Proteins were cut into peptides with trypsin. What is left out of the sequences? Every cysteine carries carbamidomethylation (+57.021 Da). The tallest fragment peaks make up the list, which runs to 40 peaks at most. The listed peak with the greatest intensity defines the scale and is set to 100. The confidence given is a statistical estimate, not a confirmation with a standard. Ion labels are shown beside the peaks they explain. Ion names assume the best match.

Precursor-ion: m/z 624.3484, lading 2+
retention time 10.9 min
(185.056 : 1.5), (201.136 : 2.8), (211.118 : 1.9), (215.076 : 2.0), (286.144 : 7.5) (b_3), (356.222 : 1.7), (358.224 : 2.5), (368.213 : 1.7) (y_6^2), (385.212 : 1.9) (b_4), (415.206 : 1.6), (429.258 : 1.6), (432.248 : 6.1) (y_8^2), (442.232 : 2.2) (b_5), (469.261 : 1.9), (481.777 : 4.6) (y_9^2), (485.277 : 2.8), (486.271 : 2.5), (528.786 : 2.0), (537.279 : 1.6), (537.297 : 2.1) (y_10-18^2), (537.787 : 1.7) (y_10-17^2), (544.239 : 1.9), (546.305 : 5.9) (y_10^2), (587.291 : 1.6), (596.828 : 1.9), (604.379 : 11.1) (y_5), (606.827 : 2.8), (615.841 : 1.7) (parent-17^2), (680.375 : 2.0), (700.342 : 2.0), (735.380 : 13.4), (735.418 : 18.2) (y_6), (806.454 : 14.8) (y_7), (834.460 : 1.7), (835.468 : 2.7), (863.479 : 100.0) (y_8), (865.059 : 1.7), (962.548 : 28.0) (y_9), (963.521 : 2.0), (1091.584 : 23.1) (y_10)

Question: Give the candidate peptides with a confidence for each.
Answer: GVEVGAMTSLRK (prob. 0.99)

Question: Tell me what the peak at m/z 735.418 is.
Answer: The identity of the m/z 735.418 peak is y_6: the last 6 residues (MTSLRK), charge 1+.

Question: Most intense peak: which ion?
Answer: m/z 863.479 corresponds to y_8, i.e. the last 8 residues (GAMTSLRK), charge 1+.

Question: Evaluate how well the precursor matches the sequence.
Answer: The m/z should be 624.3425 in theory, so the error is +9.5 ppm.

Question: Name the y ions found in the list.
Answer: y5, y6, y7, y8, y9 and y10.